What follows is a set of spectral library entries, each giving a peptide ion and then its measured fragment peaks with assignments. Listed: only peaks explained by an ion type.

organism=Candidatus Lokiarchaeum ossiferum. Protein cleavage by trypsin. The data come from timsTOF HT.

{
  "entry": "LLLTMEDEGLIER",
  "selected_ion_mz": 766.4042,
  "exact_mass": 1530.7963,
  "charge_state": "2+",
  "ms2": {"423.298": [193, "b4-H2O"], "530.322": [99, "y4"], "554.333": [186, "b5-H2O"], "572.348": [102, "b5"], "587.350": [343, "y5"], "596.785": [102, "y10 2+"], "653.327": [374, "y11 2+"], "701.398": [123, "b6"], "716.394": [268, "y6"], "757.402": [115, "parent-H2O 2+"], "831.418": [99, "y7"], "960.469": [703, "y8"], "1002.490": [94, "b9"], "1091.493": [331, "y9"], "1092.500": [396, "y9 isotope"], "1192.547": [1000, "y10"], "1305.638": [466, "y11"]}
}
Confidence in the match: 99%

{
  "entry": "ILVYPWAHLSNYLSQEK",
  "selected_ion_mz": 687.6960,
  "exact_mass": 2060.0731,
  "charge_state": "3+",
  "ms2": {"404.211": [69, "y3"], "604.335": [97, "y5"], "609.812": [92, "y10 2+"], "647.849": [69, "b11 2+"], "786.895": [938, "y13 2+"], "868.432": [397, "y14 2+"], "868.928": [666, "y14 2+ isotope"], "884.469": [81, "b15-H2O 2+"], "909.460": [75, "y15-NH3 2+"], "917.966": [542, "y15 2+"], "918.462": [1000, "y15 2+ isotope"], "974.496": [220, "y16 2+"]}
}
Confidence in the match: 99%

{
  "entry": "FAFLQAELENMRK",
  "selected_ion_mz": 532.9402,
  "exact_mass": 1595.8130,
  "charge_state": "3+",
  "ms2": {"559.784": [478, "y9 2+"], "616.321": [517, "y10 2+"], "677.344": [689, "y5"], "689.861": [373, "y11 2+"], "790.431": [180, "y6"], "990.504": [1000, "y8"]}
}
Confidence in the match: 99%

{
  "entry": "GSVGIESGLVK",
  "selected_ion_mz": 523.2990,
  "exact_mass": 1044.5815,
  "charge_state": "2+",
  "ms2": {"301.148": [62, "b4"], "393.231": [103, "y8-NH3 2+"], "503.313": [179, "y5"], "543.282": [59, "b6"], "614.355": [63, "y6-H2O"], "615.337": [70, "y6-NH3"], "632.357": [403, "y6"], "745.437": [131, "y7"], "785.433": [51, "y8-NH3"], "802.471": [1000, "y8"], "901.527": [64, "y9"]}
}
Confidence in the match: 99%